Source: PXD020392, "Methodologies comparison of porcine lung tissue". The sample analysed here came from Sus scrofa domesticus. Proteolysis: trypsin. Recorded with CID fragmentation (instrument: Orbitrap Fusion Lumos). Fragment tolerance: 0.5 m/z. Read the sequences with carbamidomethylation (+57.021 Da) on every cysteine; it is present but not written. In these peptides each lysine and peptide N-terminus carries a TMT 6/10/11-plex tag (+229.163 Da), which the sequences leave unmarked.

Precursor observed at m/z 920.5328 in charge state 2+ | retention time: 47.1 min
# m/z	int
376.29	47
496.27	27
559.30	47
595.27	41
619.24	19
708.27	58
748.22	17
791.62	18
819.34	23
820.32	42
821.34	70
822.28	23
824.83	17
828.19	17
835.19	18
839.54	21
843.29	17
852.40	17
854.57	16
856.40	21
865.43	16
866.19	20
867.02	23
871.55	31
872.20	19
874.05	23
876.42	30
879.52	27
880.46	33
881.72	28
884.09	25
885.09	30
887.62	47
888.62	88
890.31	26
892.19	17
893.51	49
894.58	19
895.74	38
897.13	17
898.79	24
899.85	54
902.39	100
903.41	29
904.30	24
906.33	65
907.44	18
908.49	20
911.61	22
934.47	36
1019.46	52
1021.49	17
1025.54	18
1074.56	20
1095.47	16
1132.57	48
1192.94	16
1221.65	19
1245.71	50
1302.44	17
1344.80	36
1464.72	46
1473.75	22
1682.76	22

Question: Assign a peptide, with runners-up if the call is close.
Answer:
1) HEVLLISAEQDK (confidence 0.99)

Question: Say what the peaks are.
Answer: y1 (376.29) | b2 (496.27) | b3 (595.27) | y3 (619.24) | b4 (708.27) | y4 (748.22) | y5 (819.34) | b5 (821.34) | b5 isotope (822.28) | y6 (906.33) | y6 isotope (907.44) | p-H2O++ (911.61) | b6 (934.47) | y7 (1019.46) | b7 (1021.49) | b8-H2O (1074.56) | y8 (1132.57) | b9 (1221.65) | y9 (1245.71) | y10 (1344.80) | b11 (1464.72) | y11 (1473.75)